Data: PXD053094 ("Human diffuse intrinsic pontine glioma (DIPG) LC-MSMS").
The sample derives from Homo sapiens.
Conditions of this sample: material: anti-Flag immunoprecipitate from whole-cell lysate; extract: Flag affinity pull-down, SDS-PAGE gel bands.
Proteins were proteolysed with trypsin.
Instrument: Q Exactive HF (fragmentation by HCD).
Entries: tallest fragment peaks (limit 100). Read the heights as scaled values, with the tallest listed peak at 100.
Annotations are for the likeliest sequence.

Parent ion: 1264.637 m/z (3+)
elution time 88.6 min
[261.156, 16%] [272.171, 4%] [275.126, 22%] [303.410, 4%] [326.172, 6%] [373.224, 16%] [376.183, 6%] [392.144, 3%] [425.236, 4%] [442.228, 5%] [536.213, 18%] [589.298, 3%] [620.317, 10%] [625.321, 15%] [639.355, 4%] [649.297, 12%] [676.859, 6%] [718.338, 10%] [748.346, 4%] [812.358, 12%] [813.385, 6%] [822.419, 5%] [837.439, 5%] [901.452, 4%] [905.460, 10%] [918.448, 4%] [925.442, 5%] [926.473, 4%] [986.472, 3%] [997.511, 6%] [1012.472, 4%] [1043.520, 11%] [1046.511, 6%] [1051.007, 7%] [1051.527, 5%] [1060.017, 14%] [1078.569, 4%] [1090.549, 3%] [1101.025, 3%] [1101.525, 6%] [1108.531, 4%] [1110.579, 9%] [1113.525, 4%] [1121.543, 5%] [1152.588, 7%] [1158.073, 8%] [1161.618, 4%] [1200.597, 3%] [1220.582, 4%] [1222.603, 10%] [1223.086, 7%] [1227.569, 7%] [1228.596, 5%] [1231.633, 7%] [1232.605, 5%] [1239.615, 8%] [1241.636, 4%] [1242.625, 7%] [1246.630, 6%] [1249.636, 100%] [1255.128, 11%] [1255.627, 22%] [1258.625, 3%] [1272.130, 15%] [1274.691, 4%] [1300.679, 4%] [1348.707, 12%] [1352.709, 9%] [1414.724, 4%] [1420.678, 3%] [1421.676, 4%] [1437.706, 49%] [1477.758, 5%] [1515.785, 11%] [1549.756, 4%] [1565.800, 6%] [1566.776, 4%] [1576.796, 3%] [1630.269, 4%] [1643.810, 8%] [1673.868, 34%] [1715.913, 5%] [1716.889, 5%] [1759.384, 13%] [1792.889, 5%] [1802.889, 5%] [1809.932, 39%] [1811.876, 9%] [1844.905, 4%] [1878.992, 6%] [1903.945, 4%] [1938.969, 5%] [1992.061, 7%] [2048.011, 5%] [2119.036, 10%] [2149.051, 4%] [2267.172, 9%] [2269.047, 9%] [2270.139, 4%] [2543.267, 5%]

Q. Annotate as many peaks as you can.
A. y11 = 1249.636; y15 = 1673.868; b2 = 275.126; y11++ = 625.321; b22++ = 1272.130; b18++ = 1060.017; y31++ = 1759.384; y12 = 1348.707; b12 = 1515.785; b21++ = 1222.603; b18 = 2119.036; b10++ = 620.317; b11 = 1352.709; b9 = 1110.579; b13 = 1643.810; b10 = 1239.615; b20++ = 1158.073; b18-H2O++ = 1051.007; y11-H2O = 1231.633; y10 = 1152.588; int(DFI) = 376.183; b11++ = 676.859; b8 = 997.511; int(EPV) = 326.172; y13 = 1477.758; b13++ = 822.419; y16 = 1802.889; y19 = 2048.011; b22 = 2543.267; y11-NH3 = 1232.605; y15++ = 837.439; y8 = 926.473; y22++ = 1220.582; y6 = 639.355; int(PVEV) = 425.236; b15++ = 901.452; y20 = 2149.051; y17 = 1903.945; b19++ = 1108.531; int(PPELC(+71.04)H) = 748.346; b17-H2O++ = 986.472; p-H2O+++ = 1258.625; y14 = 1576.796

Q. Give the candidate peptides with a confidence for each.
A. HHPLHDFILELYQTGSTEPVEVPPELC(+71.04)HGIQGK 99%

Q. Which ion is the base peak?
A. At m/z 1249.636: y11, corresponding to the last 11 residues (PPELCHGIQGK), charge 1+.